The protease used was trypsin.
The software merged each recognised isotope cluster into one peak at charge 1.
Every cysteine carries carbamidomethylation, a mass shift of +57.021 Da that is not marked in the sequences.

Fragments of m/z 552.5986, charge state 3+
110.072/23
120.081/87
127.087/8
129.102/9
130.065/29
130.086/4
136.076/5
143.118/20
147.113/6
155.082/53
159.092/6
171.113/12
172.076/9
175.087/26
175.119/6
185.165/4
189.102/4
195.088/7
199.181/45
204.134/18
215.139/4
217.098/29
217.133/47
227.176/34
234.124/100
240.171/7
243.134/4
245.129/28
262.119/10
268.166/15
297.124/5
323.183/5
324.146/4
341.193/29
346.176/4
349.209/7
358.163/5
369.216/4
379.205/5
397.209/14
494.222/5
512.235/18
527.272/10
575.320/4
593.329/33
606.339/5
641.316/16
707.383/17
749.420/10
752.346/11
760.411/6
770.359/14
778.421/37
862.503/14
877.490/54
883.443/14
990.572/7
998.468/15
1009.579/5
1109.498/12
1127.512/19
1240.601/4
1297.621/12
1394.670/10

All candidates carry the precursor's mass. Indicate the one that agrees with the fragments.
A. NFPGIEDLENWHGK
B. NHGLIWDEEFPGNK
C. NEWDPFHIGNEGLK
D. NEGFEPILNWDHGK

A

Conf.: secure
Peak assignments: 234.124 [a2] | 120.081 [immonium F] | 341.193 [y3] | 110.072 [immonium H] | 1127.512 [y9] | 204.134 [y2] | 512.235 [internal PGIED] | 641.316 [y5] | 268.166 [internal PGI] | 998.468 [y8] | 883.443 [y7] | 397.209 [internal PGIE] | 770.359 [y6] | 1109.498 [y9-H2O] | 1297.621 [y11] | 752.346 [y6-H2O] | 527.272 [y4] | 1394.670 [y12] | 262.119 [b2] | 129.102 [y1-H2O] | 147.113 [y1] | 159.092 [immonium W] | 358.163 [internal IED] | 323.183 [y3-H2O] | 130.086 [y1-NH3] | 1240.601 [y10]